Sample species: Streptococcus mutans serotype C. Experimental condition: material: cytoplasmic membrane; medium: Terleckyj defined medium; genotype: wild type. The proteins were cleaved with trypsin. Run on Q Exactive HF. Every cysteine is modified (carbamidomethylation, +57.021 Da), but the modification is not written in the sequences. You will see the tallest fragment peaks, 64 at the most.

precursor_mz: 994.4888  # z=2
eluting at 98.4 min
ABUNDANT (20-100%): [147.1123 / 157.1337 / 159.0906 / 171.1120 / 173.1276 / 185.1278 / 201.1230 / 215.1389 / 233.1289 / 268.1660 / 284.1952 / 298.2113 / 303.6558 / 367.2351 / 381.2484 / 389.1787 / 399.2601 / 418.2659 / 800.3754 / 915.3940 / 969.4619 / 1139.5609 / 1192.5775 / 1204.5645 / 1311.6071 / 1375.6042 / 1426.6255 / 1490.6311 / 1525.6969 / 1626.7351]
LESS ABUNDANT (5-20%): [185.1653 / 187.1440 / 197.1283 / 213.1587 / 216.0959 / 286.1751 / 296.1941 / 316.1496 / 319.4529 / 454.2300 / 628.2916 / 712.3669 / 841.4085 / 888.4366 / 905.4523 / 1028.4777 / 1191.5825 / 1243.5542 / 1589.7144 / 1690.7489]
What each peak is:
| m/z | ion |
|---|---|
| 147.1123 | y1 +K |
| 418.2659 | y4 +TGI |
| 712.3669 | y6 +M[Oxidation]F |
| 841.4085 | y7 +E |
| 969.4619 | y8 +Q |
| 1375.6042 | y12 |
| 1490.6311 | y13 +D |
| 1589.7144 | y14 +V |
| 1690.7489 | y15 +T |
| 185.1278 | b2 +LA |
| 298.2113 | b3 +I |
| 399.2601 | b4 +T |
| 1139.5609 | y10-CH4SO |
| 381.2484 | b4-H2O |
| 157.1337 | a2 |
| 268.1660 | internal-AIT-H2O |
| 286.1751 | internal-AIT |
| 316.1496 | internal-TVD |
Best candidate: LAITVDGDSFQEM[Oxidation]FTGIK - very strong, 99%
Modified residues: oxidation on M13
Calculated mass: 1986.9608 Da
Mass error: +1.1 ppm
Bonds covered: 10 of 17
Protein: Acetyl-coenzyme A carboxylase carboxyl transferase subunit beta (accD, A0AAX1K383)
Residues: 71-88
Protein's organism: Streptococcus mutans